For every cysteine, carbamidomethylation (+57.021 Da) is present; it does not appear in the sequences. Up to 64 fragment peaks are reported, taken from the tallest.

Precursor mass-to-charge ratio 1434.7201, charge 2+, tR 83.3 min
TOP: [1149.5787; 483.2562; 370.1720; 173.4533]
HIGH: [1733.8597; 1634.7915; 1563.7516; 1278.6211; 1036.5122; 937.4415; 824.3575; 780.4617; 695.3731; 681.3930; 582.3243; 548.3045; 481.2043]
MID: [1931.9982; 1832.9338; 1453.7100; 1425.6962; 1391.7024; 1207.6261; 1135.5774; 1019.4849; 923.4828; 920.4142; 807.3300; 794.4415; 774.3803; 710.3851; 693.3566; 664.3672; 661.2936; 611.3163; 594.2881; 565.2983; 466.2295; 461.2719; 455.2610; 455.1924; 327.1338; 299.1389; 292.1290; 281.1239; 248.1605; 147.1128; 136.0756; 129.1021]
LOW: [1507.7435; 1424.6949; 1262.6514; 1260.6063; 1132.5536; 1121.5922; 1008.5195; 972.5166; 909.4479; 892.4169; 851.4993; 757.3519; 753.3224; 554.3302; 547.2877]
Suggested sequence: YYQPSNAIVVVAGDIEPEEVFSNVTK (99%)
Mass error: +1.0 ppm | Intensity explained: 70% | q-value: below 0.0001 | Protein's organism: Sulfurospirillum multivorans | Neutral mass: 2867.426 Da
Assigned peaks: 129.10 [y1-H2O]; 136.08 [imm. Y]; 147.11 [y1]; 248.16 [y2]; 292.13 [int YQ]; 299.14 [a2]; 327.13 [b2]; 370.17 [int PSNA]; 455.19 [b3]; 461.27 [y4]; 483.26 [int PSNAI]; 548.30 [y5]; 582.32 [int PSNAIV]; 695.37 [y6]; 753.32 [b6]; 794.44 [y7]; 807.33 [b7-NH3]; 824.36 [b7]; 909.45 [a8]; 920.41 [b8-NH3]; 923.48 [y8]; 937.44 [b8]; 1008.52 [a9]; 1019.48 [b9-NH3]; 1036.51 [b9]; 1132.55 [y10-NH3]; 1135.58 [b10]; 1149.58 [y10]; 1207.63 [y23²⁺]; 1260.61 [y11-H2O]; 1262.65 [y24-H2O²⁺]; 1278.62 [y11]; 1391.70 [y12]; 1563.75 [y14]; 1634.79 [y15]; 1733.86 [y16]; 1832.93 [y17]; 1932.00 [y18]

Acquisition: The study's record names Sulfurospirillum multivorans and Sulfurospirillum cavolei NBRC 109482. Conditions of this sample: material: cells; extract: crude extract, short SDS gel cleanup. Cleavage enzyme: trypsin. Instrument: Orbitrap Fusion, HCD.